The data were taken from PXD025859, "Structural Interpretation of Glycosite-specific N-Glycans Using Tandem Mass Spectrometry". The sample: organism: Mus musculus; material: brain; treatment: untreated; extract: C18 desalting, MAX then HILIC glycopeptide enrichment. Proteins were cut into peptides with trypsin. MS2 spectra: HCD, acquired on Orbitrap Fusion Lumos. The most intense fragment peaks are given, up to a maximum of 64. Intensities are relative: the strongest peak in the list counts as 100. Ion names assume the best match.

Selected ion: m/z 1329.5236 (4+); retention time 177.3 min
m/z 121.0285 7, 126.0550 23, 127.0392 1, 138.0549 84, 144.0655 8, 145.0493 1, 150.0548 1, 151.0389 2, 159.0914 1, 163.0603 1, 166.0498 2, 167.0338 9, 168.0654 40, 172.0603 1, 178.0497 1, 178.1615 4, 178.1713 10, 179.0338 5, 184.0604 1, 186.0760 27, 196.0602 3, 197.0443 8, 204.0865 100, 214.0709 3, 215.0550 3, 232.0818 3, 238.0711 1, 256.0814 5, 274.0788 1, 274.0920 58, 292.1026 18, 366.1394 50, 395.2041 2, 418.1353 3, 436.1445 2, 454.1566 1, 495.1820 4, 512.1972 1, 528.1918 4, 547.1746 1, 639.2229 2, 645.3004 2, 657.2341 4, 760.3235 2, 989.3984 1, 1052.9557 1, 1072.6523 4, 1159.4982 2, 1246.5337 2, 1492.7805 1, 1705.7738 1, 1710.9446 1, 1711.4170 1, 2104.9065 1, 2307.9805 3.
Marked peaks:
m/z 395.20: y(3) +GYR
m/z 645.30: y(5) +SY
m/z 760.32: y(6) +D
m/z 989.40: y(8) +ND
m/z 1159.50: y(10) +GL
m/z 1246.53: y(11) +S
m/z 138.05: HexNAc fragment oxonium
m/z 144.07: HexNAc fragment oxonium
m/z 168.07: HexNAc-2H2O oxonium
m/z 186.08: HexNAc-H2O oxonium
m/z 204.09: HexNAc oxonium
m/z 274.09: NeuAc-H2O oxonium
m/z 292.10: NeuAc oxonium
m/z 366.14: HexHexNAc oxonium
m/z 512.20: HexHexNAcFuc oxonium
m/z 528.19: Hex2HexNAc oxonium
m/z 657.23: HexHexNAcNeuAc oxonium
m/z 1052.96: Y0^2
m/z 2104.91: Y0
m/z 2307.98: Y1
m/z 159.09: imm W
First choice: LDWLGN(+3210.14)C(+57.02)SGLNDDSYGYR
Chance of being right: 90%
Modifications: an N-glycan of composition HexNAc6Hex6Fuc1NeuAc3 on N6 and carbamidomethylation on C7 | Formula: C213H328N34O120S | Precursor mass error: +6.1 ppm | Share of listed intensity explained: 78% | From protein: Sodium/potassium-transporting ATPase subunit beta-1 (Atp1b1, P14094) | Position in protein: 153-170 | Residues the ladder does not order: L1-C7, G9-L10, N11-D12, S14-Y15, G16-R18